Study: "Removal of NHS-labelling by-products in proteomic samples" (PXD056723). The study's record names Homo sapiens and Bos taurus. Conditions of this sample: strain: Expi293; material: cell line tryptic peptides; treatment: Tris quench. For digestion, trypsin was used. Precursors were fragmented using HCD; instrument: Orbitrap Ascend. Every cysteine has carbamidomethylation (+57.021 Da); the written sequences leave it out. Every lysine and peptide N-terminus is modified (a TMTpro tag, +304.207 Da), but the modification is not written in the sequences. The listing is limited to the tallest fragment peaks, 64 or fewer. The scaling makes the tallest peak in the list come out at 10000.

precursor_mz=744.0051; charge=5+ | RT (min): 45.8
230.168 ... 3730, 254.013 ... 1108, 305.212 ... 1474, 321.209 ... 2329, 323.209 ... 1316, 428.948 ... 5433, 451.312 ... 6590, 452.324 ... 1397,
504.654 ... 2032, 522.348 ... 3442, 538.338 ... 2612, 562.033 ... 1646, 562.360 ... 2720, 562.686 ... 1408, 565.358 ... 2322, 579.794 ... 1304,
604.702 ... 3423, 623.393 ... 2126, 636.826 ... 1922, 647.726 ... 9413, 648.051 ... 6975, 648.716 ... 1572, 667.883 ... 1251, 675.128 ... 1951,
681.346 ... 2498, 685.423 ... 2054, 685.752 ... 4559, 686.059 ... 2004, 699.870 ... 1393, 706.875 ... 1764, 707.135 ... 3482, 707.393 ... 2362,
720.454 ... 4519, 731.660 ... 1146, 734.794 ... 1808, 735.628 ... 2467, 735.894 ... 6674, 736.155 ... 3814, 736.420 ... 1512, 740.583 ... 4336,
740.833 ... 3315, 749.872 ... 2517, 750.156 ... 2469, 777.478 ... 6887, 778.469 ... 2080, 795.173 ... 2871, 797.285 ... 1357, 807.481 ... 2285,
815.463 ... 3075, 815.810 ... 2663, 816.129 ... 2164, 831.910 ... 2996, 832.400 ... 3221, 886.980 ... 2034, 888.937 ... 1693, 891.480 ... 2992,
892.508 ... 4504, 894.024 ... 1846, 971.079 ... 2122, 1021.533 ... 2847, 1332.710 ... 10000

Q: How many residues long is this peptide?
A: 22 residues long.

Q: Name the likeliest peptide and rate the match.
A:
1) KKDQVTAQEIFQDNHEDGPTAK 0.99

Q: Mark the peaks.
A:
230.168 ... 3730 n/a, 254.013 ... 1108 n/a, 305.212 ... 1474 whole tag, 321.209 ... 2329 n/a, 323.209 ... 1316 n/a, 428.948 ... 5433 b(3)+++, 451.312 ... 6590 y(1)+, 452.324 ... 1397 n/a,
504.654 ... 2032 b(5)+++, 522.348 ... 3442 y(2)+, 538.338 ... 2612 b(6)+++, 562.033 ... 1646 b(7)+++, 562.360 ... 2720 n/a, 562.686 ... 1408 n/a, 565.358 ... 2322 n/a, 579.794 ... 1304 y(8)++,
604.702 ... 3423 b(8)+++, 623.393 ... 2126 y(3)+, 636.826 ... 1922 y(9)++, 647.726 ... 9413 b(9)+++, 648.051 ... 6975 n/a, 648.716 ... 1572 n/a, 667.883 ... 1251 n/a, 675.128 ... 1951 n/a,
681.346 ... 2498 n/a, 685.423 ... 2054 b(10)+++, 685.752 ... 4559 b(10)+++ isotope, 686.059 ... 2004 n/a, 699.870 ... 1393 n/a, 706.875 ... 1764 n/a, 707.135 ... 3482 n/a, 707.393 ... 2362 n/a,
720.454 ... 4519 y(4)+, 731.660 ... 1146 n/a, 734.794 ... 1808 n/a, 735.628 ... 2467 n/a, 735.894 ... 6674 n/a, 736.155 ... 3814 n/a, 736.420 ... 1512 n/a, 740.583 ... 4336 n/a,
740.833 ... 3315 n/a, 749.872 ... 2517 y(11)-NH3++, 750.156 ... 2469 n/a, 777.478 ... 6887 y(5)+, 778.469 ... 2080 n/a, 795.173 ... 2871 n/a, 797.285 ... 1357 n/a, 807.481 ... 2285 n/a,
815.463 ... 3075 b(13)+++, 815.810 ... 2663 n/a, 816.129 ... 2164 n/a, 831.910 ... 2996 y(12)++, 832.400 ... 3221 n/a, 886.980 ... 2034 n/a, 888.937 ... 1693 n/a, 891.480 ... 2992 n/a,
892.508 ... 4504 y(6)+, 894.024 ... 1846 n/a, 971.079 ... 2122 b(9)++, 1021.533 ... 2847 y(7)+, 1332.710 ... 10000 n/a

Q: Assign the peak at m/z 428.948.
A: m/z 428.948 corresponds to b(3)+++, i.e. the first 3 residues (KKD), charge 3+.

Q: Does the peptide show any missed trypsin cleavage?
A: 2 (after K1 and K2).